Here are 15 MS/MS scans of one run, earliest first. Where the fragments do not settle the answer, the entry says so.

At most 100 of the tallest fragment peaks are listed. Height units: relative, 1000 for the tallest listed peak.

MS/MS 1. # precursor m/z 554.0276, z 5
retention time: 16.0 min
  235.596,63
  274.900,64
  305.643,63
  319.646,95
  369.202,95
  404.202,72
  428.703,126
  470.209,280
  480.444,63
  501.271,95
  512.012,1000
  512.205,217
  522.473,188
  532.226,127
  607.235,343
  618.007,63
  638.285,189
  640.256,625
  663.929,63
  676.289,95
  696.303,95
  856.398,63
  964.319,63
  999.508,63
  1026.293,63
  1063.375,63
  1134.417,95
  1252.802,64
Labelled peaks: no assignments
Putative peptide: no reliable match

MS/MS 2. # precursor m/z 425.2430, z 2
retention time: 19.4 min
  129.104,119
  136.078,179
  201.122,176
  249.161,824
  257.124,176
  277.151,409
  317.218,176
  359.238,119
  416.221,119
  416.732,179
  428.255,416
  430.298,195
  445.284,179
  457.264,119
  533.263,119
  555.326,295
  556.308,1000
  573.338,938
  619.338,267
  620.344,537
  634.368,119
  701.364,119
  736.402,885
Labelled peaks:
317.218,y3
445.284,y4
573.338,y5
736.402,y6
277.151,b2
533.263,b4
129.104,y1-H2O
428.255,y4-NH3
556.308,y5-NH3
249.161,a2
416.732,precursor-NH3++
257.124,int(QQ)
136.078,immonium Y
Putative peptide: LYQQGLK
Probability correct: 85%
Other possibilities: anything else [15%]
Molecular formula: C39H64N10O11 | Calculated monoisotopic mass: 848.4756 Da | Mass error: -4.9 ppm | Explained intensity: 73% | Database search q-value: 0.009

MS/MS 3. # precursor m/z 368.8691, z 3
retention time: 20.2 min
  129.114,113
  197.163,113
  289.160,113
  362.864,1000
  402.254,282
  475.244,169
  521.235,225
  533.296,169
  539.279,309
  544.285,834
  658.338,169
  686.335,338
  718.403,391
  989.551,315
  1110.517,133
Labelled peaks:
289.160,y2
989.551,y8
686.335,b6-NH3
362.864,precursor-H2O+++
129.114,immonium R
Putative peptide: DRGQVFLNR
Probability correct: 45%
Other possibilities: anything else [55%]

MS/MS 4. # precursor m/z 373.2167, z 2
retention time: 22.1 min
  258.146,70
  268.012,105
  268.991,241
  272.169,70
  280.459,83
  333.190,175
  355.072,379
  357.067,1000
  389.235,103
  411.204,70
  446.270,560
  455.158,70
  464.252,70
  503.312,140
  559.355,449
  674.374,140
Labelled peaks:
333.190,y3
446.270,y4
559.355,y5
674.374,y6
Putative peptide: ADIITGR
Probability correct: 90%
Molecular formula: C31H56N10O11 | Calculated monoisotopic mass: 744.4130 Da | Mass error: +7.8 ppm | Explained intensity: 36% | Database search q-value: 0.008

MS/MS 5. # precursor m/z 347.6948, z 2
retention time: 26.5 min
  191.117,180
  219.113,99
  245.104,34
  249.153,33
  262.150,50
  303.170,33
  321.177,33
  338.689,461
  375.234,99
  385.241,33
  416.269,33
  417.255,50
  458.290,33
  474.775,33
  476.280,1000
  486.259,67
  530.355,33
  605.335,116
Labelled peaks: no assignments
Putative peptide: not identified

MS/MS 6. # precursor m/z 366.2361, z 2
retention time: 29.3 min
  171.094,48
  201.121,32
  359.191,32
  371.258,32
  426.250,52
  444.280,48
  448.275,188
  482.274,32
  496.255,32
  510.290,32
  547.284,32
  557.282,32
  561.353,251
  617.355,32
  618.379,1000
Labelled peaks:
448.275,y4
561.353,y5
618.379,y6
359.191,int(GIST)
Putative peptide: LGISTIK
Probability correct: 75%
Other possibilities: anything else [25%]

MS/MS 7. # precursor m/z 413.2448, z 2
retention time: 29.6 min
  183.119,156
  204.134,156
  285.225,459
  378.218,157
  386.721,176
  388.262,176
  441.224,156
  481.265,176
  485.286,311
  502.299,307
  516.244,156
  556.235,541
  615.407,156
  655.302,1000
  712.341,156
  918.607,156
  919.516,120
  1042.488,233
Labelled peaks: no assignments
Putative peptide: unidentified

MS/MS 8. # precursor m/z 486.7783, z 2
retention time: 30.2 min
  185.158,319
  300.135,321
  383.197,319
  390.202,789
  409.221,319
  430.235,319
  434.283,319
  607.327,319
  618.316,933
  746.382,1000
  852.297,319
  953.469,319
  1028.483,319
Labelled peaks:
390.202,y4
618.316,y6
746.382,y7
430.235,y8++
Putative peptide: LIQEVAGSR
Probability correct: 90%
Molecular formula: C41H73N13O14 | Calculated monoisotopic mass: 971.5400 Da | Mass error: +2.1 ppm | Explained intensity: 51% | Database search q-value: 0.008

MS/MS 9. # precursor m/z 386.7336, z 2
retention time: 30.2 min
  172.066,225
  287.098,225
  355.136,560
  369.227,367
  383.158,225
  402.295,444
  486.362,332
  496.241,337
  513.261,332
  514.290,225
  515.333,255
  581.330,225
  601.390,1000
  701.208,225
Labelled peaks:
486.362,y4
601.390,y5
287.098,b3
513.261,b5
383.158,b4-NH3
496.241,b5-NH3
Putative peptide: GNDLLLK
Probability correct: 60%
Other possibilities: anything else [40%]

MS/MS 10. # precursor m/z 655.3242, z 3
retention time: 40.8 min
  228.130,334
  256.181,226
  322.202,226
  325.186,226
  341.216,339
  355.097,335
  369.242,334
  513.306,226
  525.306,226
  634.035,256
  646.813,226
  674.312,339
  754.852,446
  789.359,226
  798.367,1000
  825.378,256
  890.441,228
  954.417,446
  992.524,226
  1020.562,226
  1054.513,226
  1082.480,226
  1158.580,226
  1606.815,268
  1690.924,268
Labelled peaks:
754.852,y13++
798.367,y14++
369.242,b4
513.306,b6
789.359,y14-H2O++
Putative peptide: LAAISGPEDGEIHPEIC(cam)R
Probability correct: 50%
Other possibilities: anything else [50%]

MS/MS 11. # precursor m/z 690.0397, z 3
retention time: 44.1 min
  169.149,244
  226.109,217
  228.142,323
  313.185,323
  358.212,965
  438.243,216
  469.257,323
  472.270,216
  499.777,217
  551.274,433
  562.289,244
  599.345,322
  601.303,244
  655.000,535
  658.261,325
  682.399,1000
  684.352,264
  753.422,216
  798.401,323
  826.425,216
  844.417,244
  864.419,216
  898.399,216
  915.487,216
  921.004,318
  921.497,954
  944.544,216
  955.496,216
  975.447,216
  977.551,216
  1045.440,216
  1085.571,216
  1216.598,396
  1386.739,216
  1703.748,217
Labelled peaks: no assignments
Putative peptide: unknown

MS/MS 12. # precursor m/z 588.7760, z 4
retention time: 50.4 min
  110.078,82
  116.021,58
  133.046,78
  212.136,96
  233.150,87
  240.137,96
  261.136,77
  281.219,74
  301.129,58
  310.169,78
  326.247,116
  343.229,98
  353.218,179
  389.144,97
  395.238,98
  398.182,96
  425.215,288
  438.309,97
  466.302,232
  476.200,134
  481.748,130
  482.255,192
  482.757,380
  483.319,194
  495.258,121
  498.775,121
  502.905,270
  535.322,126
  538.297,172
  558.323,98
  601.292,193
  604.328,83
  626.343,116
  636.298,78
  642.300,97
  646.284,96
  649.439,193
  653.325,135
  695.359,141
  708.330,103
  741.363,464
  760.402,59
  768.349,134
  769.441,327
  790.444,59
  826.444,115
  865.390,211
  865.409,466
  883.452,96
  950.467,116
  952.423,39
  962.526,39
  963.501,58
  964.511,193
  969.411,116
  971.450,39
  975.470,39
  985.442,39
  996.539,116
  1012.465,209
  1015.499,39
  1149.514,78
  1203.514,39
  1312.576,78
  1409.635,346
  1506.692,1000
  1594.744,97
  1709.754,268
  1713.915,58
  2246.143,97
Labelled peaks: no assignments
Putative peptide: no peptide assigned

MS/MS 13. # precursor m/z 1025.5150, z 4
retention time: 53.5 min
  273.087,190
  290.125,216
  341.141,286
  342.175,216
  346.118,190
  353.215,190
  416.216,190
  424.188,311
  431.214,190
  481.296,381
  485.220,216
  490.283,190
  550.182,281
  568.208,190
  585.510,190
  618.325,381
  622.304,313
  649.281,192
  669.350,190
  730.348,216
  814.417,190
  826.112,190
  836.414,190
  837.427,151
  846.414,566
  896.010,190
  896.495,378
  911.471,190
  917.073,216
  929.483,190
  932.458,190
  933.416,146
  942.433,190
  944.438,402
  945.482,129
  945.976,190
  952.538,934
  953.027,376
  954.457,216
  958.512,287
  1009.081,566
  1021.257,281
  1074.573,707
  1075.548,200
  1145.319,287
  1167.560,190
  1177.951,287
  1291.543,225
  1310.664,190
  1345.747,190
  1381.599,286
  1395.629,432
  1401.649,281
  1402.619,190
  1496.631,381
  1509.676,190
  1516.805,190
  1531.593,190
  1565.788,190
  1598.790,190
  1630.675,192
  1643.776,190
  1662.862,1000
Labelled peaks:
618.325,y5
1310.664,y11
1662.862,y15
952.538,y17++
1009.081,y18++
1177.951,y31+++
568.208,b5
944.438,y8-NH3
1021.257,precursor-NH3++++
Putative peptide: GSYMEVEDNRSQVETEDLILKPGVVHVIDIDRGEEK
Probability correct: 60%
Other possibilities: anything else [40%]

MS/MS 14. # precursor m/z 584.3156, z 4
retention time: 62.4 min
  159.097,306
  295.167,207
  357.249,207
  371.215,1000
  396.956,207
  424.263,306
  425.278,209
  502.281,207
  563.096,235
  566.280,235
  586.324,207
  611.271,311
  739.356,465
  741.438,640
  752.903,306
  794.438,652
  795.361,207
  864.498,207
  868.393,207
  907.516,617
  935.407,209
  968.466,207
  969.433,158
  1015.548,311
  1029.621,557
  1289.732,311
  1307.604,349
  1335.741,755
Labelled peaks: no assignments
Putative peptide: unassigned

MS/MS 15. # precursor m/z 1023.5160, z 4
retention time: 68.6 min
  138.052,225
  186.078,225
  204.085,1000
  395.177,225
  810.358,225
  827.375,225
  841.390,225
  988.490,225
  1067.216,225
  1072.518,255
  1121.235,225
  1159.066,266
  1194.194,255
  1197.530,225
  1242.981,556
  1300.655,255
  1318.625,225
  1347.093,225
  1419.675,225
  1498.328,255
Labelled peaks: no assignments
Putative peptide: unidentified

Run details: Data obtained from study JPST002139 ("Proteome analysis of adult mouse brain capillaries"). The biological source of the sample is Mus musculus. Sample conditions: time: adult. Digestion of the proteins employed trypsin. The peptides were measured on TripleTOF 5600.